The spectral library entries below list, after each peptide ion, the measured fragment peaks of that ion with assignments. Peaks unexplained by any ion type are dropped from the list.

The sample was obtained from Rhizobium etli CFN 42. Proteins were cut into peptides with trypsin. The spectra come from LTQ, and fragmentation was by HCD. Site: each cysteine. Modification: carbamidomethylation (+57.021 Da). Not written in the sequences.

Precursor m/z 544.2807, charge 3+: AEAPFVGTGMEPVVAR
120.0812 (6.1) (immonium F)
169.1340 (6.9) (internal PV-CO)
173.0925 (18.0) (a2)
175.1194 (12.3) (y1)
197.1290 (5.6) (internal PV)
201.0874 (29.3) (b2)
217.1339 (11.3) (internal PF-CO)
245.1290 (20.8) (internal PF)
246.1567 (8.9) (y2)
271.1770 (29.3) (y5++)
272.1243 (7.5) (b3)
316.1665 (5.6) (internal APF)
344.1976 (10.5) (internal PFV)
345.2248 (14.3) (y3)
415.2346 (6.6) (internal APFV)
444.2937 (10.9) (y4)
516.2460 (5.3) (b5)
541.3469 (100.0) (y5)
615.3143 (5.5) (b6)
652.3793 (5.3) (y6-H2O)
670.3892 (18.6) (y6)
801.4297 (7.1) (y7)
812.3962 (5.6) (b9-H2O)
830.4066 (7.3) (b9)
858.4521 (15.8) (y8)
998.5095 (7.0) (y10-H2O)
1016.5211 (15.4) (y10)
ID confidence: secure, 99%